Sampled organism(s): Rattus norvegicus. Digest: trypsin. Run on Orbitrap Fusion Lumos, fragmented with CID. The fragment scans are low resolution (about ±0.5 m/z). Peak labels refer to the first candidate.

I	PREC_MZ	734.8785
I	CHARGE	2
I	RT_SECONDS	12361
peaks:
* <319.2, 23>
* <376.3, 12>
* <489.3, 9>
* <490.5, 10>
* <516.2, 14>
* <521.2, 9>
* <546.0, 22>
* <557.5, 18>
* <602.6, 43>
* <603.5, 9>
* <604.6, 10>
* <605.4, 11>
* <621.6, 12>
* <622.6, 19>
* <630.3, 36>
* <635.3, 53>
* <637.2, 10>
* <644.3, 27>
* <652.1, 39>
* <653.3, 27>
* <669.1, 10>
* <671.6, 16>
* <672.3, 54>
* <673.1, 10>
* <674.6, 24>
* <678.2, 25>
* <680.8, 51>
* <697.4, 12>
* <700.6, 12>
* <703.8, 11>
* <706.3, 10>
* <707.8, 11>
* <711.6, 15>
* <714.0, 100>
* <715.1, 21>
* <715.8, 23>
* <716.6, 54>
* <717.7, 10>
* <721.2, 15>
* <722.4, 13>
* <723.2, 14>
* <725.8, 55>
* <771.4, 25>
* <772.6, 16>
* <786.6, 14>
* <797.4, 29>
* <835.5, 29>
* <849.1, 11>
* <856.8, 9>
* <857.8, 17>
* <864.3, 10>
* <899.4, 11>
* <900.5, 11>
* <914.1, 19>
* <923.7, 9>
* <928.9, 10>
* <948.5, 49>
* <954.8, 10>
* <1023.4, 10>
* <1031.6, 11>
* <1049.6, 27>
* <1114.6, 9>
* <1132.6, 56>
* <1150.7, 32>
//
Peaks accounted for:
| m/z | ion |
|---|---|
| 319.2 | y2 |
| 521.2 | y4 |
| 797.4 | y6 |
| 557.5 | b3 |
| 672.3 | b4 |
| 835.5 | b5 |
| 948.5 | b6 |
| 1049.6 | b7 |
| 1150.7 | b8 |
| 1031.6 | b7-H2O |
| 1132.6 | b8-H2O |
| 644.3 | a4 |
| 725.8 | precursor-H2O++ |
Peptide call: [TMT6plex]-DLVDYITTHY
P(correct): 99%
PTMs: a TMT 6/10/11-plex tag on the N-terminus
Elemental formula: C65[13C]4H102N13[15N]O21
Calculated monoisotopic mass: 1467.7449 Da
Precursor mass error: -1.6 ppm
Bonds covered: 6 of 9
Protein match: Mitochondrial-processing peptidase subunit beta (Pmpcb, Q03346)
Organism: Rattus norvegicus
Order not fixed by the main ion series: D1-V3, H9-Y10